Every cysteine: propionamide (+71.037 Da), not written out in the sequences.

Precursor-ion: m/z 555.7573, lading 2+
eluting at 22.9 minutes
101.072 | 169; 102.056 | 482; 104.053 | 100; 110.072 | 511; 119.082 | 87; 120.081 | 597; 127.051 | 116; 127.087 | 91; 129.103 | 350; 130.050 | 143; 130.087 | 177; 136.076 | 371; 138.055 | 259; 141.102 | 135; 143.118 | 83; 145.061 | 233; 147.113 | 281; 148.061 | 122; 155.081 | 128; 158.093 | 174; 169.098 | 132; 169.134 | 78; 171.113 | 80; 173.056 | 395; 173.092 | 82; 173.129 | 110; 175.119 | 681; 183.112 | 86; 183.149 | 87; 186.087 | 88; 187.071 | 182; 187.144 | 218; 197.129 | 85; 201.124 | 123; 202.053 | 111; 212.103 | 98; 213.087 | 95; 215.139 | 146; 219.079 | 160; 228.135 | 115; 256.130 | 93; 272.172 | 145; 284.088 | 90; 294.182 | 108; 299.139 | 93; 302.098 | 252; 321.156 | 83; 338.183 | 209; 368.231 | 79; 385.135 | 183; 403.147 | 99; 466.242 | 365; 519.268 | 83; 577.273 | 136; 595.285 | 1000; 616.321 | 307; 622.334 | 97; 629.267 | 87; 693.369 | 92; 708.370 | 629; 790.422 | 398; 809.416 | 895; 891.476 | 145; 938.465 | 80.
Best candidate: DGETLEQYR, firm, 99%
Modified residues: none; Molecular formula: C46H71N13O19; Calculated mass: 1109.4989 Da; Explained intensity: 53%; Bonds covered: 7 of 8; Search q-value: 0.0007; Observed mass: 1109.500 Da
Peak labels: imm(Q) 101.07; imm(E) 102.06; imm(Y) 136.08; a2 145.06; y1-NH3 158.09; b2 173.06; y1 175.12; internal-GE 187.07; internal-TL-CO 187.14; internal-TL-H2O 197.13; internal-TL 215.14; b3-H2O 284.09; b3 302.10; y2-NH3 321.16; y2 338.18; b4-H2O 385.14; b4 403.15; y3 466.24; y4-H2O 577.27; y4 595.29; y5 708.37; y6 809.42; y7 938.47

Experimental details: Protease: trypsin. These spectra were measured on Q Exactive.